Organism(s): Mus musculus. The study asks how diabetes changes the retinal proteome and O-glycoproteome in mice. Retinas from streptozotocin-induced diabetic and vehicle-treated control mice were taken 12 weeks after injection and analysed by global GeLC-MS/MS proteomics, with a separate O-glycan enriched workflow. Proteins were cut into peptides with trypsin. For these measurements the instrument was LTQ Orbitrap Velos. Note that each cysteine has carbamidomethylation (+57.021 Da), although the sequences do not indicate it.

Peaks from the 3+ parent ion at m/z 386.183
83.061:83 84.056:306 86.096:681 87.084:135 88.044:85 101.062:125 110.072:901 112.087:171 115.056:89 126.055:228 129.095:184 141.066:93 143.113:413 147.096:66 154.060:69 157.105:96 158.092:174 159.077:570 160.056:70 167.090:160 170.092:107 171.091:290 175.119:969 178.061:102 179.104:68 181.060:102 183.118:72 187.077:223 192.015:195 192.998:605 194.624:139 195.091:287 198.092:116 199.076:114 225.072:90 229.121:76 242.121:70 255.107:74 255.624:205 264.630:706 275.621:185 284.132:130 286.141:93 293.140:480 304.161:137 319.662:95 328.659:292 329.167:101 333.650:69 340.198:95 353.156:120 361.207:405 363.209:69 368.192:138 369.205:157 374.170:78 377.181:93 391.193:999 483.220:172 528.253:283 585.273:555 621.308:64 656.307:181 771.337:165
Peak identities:
y1	175.119
y2	304.161
y3	391.193
y4	528.253
y4^2	264.630
y5	585.273
y5^2	293.140
y6	656.307
y6^2	328.659
y7	771.337
y1-NH3	158.092
y3-NH3	374.170
y4-H2O^2	255.624
y5-H2O^2	284.132
b3-H2O	255.107
b4-H2O	368.192
b5-H2O	483.220
internal GLD	286.141
internal AGHS	353.156
imm L/I	86.096
imm H	110.072
imm R-NH3	112.087
Candidate sequences:
1. QSGLDAGHSER 0.99
Formula: C45H73N17O19
Monoisotopic mass: 1155.5269 Da
Bond coverage: 7 of 10
Source protein: Alpha-crystallin A chain (Cryaa, P24622)
Protein's organism: Mus musculus
Neutral mass: 1155.527 Da
Peptide ends: one end was not made by the enzyme
Residues the ladder does not order: Q1-L4